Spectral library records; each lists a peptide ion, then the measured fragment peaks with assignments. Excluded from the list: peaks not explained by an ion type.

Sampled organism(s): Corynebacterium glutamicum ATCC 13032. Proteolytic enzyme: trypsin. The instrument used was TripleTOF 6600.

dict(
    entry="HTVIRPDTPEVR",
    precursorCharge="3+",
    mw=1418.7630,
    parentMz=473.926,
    ms2=[(110.072,999,"H immonium"),(158.093,109,"y1-NH3"),(175.120,450,"y1"),(211.118,81,"a2"),(239.118,93,"b2"),(274.187,339,"y2"),(500.276,110,"y4"),(601.328,297,"y5"),(623.325,58,"b11 2+"),(795.403,35,"y7-H2O"),(813.409,195,"y7"),(952.493,29,"y8-NH3")]
)
Probability correct: 98%

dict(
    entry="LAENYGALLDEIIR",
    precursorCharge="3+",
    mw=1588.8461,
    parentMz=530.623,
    ms2=[(136.075,133,"Y immonium"),(175.120,246,"y1"),(185.132,197,"b2"),(242.152,100,"int GAL"),(271.179,266,"y2-NH3"),(288.208,166,"y2"),(292.132,129,"int YGA"),(358.166,291,"int LDE"),(401.287,250,"y3"),(406.174,67,"int NYGA"),(471.245,125,"int LLDE"),(513.299,79,"y4-NH3"),(631.275,132,"b6-NH3"),(645.358,999,"y5"),(702.306,83,"b7-NH3"),(758.438,500,"y6"),(871.525,212,"y7"),(942.580,33,"y8"),(999.606,25,"y9")]
)
Probability correct: 99%

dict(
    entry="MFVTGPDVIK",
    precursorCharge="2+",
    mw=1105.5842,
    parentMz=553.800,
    ms2=[(104.054,287,"M immonium"),(120.082,269,"F immonium"),(129.101,116,"y1-H2O"),(147.115,91,"y1"),(251.123,999,"a2"),(260.197,68,"y2"),(270.111,261,"int GPD"),(279.118,151,"b2"),(312.158,151,"int PDV"),(359.267,70,"y3"),(371.155,144,"int TGPD"),(628.376,128,"y6"),(729.417,130,"y7"),(828.482,91,"y8")]
)
Probability correct: 99%